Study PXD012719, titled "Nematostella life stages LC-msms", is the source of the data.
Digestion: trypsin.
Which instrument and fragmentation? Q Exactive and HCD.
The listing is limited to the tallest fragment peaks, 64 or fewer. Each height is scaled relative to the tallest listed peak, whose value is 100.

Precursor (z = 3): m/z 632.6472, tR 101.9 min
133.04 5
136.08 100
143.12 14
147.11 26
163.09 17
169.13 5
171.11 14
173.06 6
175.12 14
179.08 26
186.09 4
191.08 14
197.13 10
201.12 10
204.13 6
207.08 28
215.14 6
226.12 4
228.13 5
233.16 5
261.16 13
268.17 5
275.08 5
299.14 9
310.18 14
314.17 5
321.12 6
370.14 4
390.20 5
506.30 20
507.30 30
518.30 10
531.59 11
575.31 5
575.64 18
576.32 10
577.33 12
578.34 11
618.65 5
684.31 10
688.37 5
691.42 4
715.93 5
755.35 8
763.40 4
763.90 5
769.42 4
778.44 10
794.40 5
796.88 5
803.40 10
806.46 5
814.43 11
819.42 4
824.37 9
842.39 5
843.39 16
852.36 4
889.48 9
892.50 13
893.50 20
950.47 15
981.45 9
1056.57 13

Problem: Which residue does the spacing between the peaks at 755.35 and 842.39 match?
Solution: Peak-to-peak difference 87.04; matches serine (S), residue mass 87.03.

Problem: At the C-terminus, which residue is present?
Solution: K = lysine.

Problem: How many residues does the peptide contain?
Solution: Residue count: 15.

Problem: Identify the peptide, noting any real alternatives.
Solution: (+43.01)-FLHENASFEFLKENK
Confidence: 85%

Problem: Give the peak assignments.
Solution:
y1 147.11
a1 163.09
b1 191.08
y2 261.16
y3 390.20
y4 518.30
y13 3+ 531.59
b5 684.31
b6 755.35
y6 778.44
y13 2+ 796.88
b7-H2O 824.37
b7 842.39
y7-H2O 889.48